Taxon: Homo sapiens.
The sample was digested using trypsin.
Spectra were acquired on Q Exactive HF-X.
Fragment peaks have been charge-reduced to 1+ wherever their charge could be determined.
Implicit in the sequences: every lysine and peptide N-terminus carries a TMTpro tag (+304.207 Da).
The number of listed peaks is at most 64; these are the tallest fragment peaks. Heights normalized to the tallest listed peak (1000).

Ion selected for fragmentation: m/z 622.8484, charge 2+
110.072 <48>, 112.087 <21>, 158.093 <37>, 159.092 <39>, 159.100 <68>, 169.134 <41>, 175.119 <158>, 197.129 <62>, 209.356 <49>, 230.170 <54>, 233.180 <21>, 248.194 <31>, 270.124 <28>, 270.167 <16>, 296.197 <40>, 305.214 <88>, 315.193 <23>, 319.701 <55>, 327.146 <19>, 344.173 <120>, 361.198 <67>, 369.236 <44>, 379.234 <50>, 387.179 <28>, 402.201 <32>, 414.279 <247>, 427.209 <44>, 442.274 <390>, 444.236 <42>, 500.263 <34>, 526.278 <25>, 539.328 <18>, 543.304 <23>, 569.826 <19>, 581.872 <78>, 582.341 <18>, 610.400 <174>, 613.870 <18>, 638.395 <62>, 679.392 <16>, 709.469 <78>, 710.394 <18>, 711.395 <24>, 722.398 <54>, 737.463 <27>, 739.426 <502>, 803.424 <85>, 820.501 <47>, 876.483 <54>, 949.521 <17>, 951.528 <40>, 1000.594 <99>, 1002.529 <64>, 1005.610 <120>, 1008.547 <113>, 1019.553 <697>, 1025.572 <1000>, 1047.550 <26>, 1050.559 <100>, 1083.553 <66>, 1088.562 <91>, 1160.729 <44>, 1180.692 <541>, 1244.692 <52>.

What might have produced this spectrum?
HPVVM[Oxidation]WR - 98%

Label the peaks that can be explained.
175.119 y1, 361.198 y2, 803.424 y6, 442.274 b1, 539.328 b2, 638.395 b3, 737.463 b4, 369.236 b4++, 158.093 y1-NH3, 344.173 y2-NH3, 444.236 y3-CH4SO, 543.304 y4-CH4SO, 739.426 y6-CH4SO, 820.501 b5-CH4SO, 414.279 a1, 610.400 a3, 709.469 a4, 1244.692 prec, 296.197 int. PVV, 110.072 Imm-H, 112.087 Imm-R-NH3, 159.092 Imm-W, 305.214 whole tag

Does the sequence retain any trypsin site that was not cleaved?
No site was missed.

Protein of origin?
Catenin alpha-3 (CTNNA3, Q9UI47), residues 843 to 849.